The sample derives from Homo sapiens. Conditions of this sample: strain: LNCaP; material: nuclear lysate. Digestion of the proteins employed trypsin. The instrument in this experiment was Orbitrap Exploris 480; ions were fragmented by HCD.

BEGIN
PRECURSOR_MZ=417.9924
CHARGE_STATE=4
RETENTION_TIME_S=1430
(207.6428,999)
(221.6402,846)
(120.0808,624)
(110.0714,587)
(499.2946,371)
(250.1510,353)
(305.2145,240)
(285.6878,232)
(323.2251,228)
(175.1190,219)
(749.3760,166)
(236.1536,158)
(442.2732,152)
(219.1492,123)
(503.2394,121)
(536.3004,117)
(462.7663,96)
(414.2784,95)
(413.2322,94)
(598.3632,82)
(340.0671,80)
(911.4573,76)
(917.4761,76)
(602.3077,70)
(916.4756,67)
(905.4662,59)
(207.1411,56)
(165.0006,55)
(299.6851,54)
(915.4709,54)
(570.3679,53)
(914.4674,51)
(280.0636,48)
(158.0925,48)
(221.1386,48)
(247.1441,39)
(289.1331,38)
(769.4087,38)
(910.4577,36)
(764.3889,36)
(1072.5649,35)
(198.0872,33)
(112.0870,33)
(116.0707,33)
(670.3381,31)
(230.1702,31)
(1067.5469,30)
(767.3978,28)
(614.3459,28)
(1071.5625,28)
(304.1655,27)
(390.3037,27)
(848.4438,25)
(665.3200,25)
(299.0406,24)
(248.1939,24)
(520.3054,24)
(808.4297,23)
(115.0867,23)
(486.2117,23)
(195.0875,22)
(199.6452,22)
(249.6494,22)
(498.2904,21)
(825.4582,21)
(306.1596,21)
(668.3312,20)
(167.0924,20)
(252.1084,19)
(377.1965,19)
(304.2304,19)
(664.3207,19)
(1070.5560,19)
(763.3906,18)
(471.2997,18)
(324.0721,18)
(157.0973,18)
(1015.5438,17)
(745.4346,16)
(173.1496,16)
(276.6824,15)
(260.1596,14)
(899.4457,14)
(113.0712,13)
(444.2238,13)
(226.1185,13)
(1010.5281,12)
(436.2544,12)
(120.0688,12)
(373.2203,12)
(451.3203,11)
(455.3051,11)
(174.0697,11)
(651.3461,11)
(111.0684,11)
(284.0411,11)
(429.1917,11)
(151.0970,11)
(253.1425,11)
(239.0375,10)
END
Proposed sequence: [TMTpro]-HGVGRIDIVENR - probable, 90%
Molecular formula: C65[13C]7H122N22[15N]2O21 | Precursor mass error: +0.8 ppm | Intensity explained: 41% | Protein match: Argininosuccinate synthase (ASS1, P00966) | Protein positions: 261-272 | Observed mass: 1667.940 Da | Residues whose order the peaks leave open: G4-D7, I8-N11
Assignments: imm(H) = 110.07, imm(R-NH3) = 112.09, y1-NH3 = 158.09, y1 = 175.12, b1²⁺ = 221.64, b2²⁺ = 250.15, b3²⁺ = 299.69, cleaved tag = 305.21, a1 = 414.28, b1 = 442.27, a2 = 471.30, b2 = 499.29, b7²⁺ = 520.31, y9²⁺ = 536.30, a3 = 570.37, b3 = 598.36, y11²⁺ = 614.35